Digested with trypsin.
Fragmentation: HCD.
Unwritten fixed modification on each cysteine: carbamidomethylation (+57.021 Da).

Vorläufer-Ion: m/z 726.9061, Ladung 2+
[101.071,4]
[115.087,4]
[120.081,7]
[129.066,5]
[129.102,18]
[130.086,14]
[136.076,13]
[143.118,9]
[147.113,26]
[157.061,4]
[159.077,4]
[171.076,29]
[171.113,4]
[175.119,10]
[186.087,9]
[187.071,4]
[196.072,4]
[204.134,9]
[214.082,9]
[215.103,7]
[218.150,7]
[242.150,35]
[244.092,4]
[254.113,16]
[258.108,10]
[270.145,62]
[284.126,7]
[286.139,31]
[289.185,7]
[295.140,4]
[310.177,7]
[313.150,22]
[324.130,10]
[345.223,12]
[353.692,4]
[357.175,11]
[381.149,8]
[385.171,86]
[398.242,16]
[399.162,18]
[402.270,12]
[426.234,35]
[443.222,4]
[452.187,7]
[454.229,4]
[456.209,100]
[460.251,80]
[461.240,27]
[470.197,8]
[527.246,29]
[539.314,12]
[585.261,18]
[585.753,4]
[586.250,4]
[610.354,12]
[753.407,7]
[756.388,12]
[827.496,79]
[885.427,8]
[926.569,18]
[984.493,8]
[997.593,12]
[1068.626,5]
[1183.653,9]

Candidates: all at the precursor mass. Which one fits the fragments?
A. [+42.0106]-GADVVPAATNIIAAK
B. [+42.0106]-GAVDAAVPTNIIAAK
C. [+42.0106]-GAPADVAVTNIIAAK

Candidate B: [+42.0106]-GAVDAAVPTNIIAAK. Matches (b and y ions) = 7 for A, 12 for B and 5 for C.

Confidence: 0.99
Fragment matches: 129.102 is y_1-H2O, 130.086 is y_1-NH3, 143.118 is internal AV-CO, 147.113 is y_1, 159.077 is internal DA-CO, 171.076 is b_2, 171.113 is internal AV, 187.071 is internal DA, 215.103 is internal VD, 218.150 is y_2, 242.150 is a_3, 258.108 is internal DAA, 270.145 is b_3, 286.139 is internal AVD, 289.185 is y_3, 295.140 is internal PTN-H2O, 313.150 is internal PTN, 357.175 is a_4, 385.171 is b_4, 402.270 is y_4, 426.234 is internal PTNI, 456.209 is b_5, 527.246 is b_6, 539.314 is internal PTNII, 610.354 is internal PTNIIA, 827.496 is y_8, 926.569 is y_9, 997.593 is y_10